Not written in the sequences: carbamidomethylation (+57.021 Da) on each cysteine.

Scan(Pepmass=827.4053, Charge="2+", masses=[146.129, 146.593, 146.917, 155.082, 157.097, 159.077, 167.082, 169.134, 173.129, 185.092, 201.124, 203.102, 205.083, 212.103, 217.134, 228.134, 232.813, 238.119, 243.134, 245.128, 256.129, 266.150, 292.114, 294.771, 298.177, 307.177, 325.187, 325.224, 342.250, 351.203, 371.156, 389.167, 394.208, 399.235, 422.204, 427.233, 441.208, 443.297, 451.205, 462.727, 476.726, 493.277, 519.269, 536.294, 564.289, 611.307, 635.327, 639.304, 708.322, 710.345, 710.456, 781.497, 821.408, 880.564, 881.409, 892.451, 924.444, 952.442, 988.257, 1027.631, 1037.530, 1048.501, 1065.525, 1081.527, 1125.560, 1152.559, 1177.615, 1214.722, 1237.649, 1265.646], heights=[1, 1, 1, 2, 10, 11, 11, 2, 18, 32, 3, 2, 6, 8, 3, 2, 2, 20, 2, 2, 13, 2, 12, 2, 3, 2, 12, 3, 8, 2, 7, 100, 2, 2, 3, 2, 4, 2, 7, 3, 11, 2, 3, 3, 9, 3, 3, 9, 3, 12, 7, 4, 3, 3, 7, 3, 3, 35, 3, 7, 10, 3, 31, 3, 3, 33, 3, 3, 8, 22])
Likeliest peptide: TVPFWAHAGNAIPSAD
Est. probability: 0.99
Modified residues: none; Elemental formula: C76H108N20O22; Calculated monoisotopic mass: 1652.7947 Da; Matched intensity: 68%; Cleavages seen: 8 of 15; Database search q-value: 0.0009; Organism: Mus musculus; Measured neutral mass: 1652.796 Da; Residues whose order the peaks leave open: T1-V2, F4-A6, H7-N10, A15-D16
Peaks accounted for: int. PS-CO 157.097 | int. SA 159.077 | int. PS-H2O 167.082 | a2 173.129 | int. PS 185.092 | b2 201.124 | y2 205.083 | int. PF-CO 217.134 | int. PSA-H2O 238.119 | int. PF 245.128 | int. PSA 256.129 | y3 292.114 | b3 298.177 | y4-H2O 371.156 | y4 389.167 | b4-H2O 427.233 | y10++ 476.726 | int. PFWAH 639.304 | int. PFWAHA 710.345 | b7-H2O 821.408 | b8-H2O 892.451 | y10 952.442 | b10 1081.527 | b11 1152.559 | a12 1237.649 | b12 1265.646

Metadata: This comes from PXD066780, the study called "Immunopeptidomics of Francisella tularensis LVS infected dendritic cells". Enzyme: none (no digestion step). Instrument | Q Exactive.